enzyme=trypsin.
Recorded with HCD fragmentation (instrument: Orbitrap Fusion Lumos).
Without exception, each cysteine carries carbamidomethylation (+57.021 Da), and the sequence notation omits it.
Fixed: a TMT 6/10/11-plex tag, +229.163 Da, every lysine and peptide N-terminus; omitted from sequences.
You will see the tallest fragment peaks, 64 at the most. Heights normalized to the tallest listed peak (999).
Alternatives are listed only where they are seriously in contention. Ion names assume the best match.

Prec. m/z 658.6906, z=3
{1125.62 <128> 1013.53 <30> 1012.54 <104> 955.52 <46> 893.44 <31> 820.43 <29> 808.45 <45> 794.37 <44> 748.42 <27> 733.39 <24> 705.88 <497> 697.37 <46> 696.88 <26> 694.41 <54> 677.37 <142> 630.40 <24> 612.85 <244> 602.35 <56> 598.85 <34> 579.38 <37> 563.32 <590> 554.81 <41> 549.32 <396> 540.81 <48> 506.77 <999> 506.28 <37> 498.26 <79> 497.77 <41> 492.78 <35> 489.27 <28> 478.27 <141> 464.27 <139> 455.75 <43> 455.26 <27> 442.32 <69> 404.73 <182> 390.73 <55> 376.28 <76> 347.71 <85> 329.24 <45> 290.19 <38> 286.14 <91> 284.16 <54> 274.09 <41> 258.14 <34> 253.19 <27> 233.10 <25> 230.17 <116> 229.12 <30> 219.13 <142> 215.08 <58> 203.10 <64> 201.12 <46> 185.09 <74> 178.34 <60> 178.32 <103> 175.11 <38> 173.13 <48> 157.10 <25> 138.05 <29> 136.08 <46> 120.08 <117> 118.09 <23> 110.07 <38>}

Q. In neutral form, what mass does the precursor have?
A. 1973.050 Da, obtained as 3 × (m/z − 1.00728).

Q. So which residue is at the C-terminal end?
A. Valine (V)

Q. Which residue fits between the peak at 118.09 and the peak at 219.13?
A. Gap of 101.04 observed, consistent with residue mass 101.05 for threonine (T).

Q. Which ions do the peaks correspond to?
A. 118.09 = y1+, 219.13 = y2+, 329.24 = b1+, 442.32 = b2+, 579.38 = b3+, 290.19 = b3++, 694.41 = b4+, 347.71 = b4++, 808.45 = b5+, 404.73 = b5++, 955.52 = b6+, 478.27 = b6++, 1012.54 = b7+, 506.77 = b7++, 1125.62 = b8+, 563.32 = b8++, 612.85 = b9++, 677.37 = b10++, 705.88 = b11++, 201.12 = y2-H2O+, 497.77 = b7-H2O++, 498.26 = b7-NH3++, 554.81 = b8-NH3++, 696.88 = b11-H2O++, 697.37 = b11-NH3++, 175.11 = TT-CO internal, 185.09 = TT-H2O internal, 203.10 = TT internal, 215.08 = MT-H2O internal, 229.12 = VE internal, 233.10 = MT internal, 286.14 = VEG internal, 110.07 = immonium H, 120.08 = immonium F, 230.17 = whole tag

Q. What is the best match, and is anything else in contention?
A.
1. VIHDNFGIVEGLMTTV | firm

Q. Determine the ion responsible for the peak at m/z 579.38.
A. It is b3+ at m/z 579.38: the first 3 residues (VIH), charge 1+.

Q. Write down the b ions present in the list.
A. b1, b2, b3, b4, b5, b6, b7, b8, b9, b10 and b11.

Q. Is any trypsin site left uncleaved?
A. None were missed.